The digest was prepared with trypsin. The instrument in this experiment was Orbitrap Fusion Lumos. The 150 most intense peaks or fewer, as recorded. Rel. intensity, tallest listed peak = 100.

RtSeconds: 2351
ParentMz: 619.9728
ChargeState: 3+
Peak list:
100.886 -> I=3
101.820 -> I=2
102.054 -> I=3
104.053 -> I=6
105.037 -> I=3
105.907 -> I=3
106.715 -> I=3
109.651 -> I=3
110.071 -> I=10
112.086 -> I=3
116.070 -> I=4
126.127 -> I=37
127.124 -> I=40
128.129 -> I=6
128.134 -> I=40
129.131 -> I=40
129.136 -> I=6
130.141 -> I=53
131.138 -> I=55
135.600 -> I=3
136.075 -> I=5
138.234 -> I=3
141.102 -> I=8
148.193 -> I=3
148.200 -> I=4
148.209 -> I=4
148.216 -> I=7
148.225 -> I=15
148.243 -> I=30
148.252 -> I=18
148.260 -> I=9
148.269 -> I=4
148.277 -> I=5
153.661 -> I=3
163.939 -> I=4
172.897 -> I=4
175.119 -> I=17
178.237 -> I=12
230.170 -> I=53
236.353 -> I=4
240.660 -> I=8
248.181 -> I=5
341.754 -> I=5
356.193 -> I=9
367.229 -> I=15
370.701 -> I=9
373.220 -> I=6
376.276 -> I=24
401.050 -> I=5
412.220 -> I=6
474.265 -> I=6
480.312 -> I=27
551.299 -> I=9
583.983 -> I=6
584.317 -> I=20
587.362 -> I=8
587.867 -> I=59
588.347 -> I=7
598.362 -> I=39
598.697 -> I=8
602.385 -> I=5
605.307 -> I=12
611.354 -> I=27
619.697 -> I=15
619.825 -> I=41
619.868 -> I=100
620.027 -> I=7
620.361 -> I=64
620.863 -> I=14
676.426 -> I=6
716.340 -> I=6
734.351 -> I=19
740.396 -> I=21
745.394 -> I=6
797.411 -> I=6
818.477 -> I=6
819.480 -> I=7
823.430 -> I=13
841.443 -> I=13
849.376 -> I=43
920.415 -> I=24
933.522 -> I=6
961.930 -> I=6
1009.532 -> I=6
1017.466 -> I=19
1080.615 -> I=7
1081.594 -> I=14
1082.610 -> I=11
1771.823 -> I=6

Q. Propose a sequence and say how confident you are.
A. [TMT6plex]-HLMETPAN[Deamidated]EMTPTR
How sure: very high, 99%

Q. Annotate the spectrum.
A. 131.138: reporter ion, 130.141: reporter ion, 230.170: intact tag, 849.376: y7, 128.134: reporter ion, 129.131: reporter ion, 127.124: reporter ion, 126.127: reporter ion, 480.312: b2, 611.354: b3, 920.415: y8, 740.396: b4, 1017.466: y9, 734.351: y6, 175.119: y1, 367.229: b1, 823.430: b5-H2O, 841.443: b5, 605.307: y5, 110.071: imm(H), 370.701: b4^2+, 356.193: y3-NH3, 240.660: b2^2+, 104.053: imm(M), 373.220: y3, 412.220: b5-H2O^2+, 474.265: y4, 128.129: reporter ion, 716.340: y6-H2O, 1009.532: b7, 129.136: reporter ion, 102.054: imm(E), 112.086: imm(R-NH3)

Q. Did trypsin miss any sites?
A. Missed cleavages: none.

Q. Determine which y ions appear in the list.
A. y1, y3, y4, y5, y6, y7, y8 and y9.

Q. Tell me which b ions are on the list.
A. b1, b2, b3, b4, b5 and b7.

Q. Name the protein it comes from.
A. Cytosol aminopeptidase (LAP3, A0ABI7ZES9), residues 219 to 232.